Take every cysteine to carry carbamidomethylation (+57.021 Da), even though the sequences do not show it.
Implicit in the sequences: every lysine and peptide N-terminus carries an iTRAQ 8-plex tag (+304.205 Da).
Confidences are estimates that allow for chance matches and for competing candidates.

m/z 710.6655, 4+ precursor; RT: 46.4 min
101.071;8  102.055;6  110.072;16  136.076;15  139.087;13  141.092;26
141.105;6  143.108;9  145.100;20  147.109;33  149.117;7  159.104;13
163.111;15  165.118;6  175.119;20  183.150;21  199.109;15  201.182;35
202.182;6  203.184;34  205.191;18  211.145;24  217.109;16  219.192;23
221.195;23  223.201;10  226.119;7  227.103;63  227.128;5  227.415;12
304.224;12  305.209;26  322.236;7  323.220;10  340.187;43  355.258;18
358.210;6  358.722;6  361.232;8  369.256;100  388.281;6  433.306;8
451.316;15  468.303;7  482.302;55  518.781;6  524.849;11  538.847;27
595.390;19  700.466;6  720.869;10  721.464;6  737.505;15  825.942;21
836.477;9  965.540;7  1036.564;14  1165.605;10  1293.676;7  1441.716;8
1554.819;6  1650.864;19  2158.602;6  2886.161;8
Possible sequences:
  KPEILPLFQEAEDKNR (0.99)
Monoisotopic mass: 2838.6372 Da
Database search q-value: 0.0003
Precursor neutral mass: 2838.633 Da
Annotation: 175.119 (y1), 721.464 (y3), 361.232 (y3++), 836.477 (y4), 965.540 (y5), 1036.564 (y6), 518.781 (y6++), 1165.605 (y7), 1293.676 (y8), 720.869 (y9++), 1650.864 (y11), 825.942 (y11++), 737.505 (b1), 369.256 (b1++), 482.302 (b3++), 538.847 (b4++), 595.390 (b5++), 700.466 (b7++), 340.187 (int PEI), 358.210 (int PLF), 101.071 (Q immonium), 102.055 (E immonium), 305.209 (intact tag)

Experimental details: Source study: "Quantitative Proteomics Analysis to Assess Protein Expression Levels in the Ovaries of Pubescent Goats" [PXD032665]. The material is from Capra hircus. Sample conditions: strain: Anhui white goat; material: ovary; itraq mix: prepubertal and pubertal ovaries. Enzyme used for proteolysis: trypsin. Mass spectrometer used: Q Exactive HF.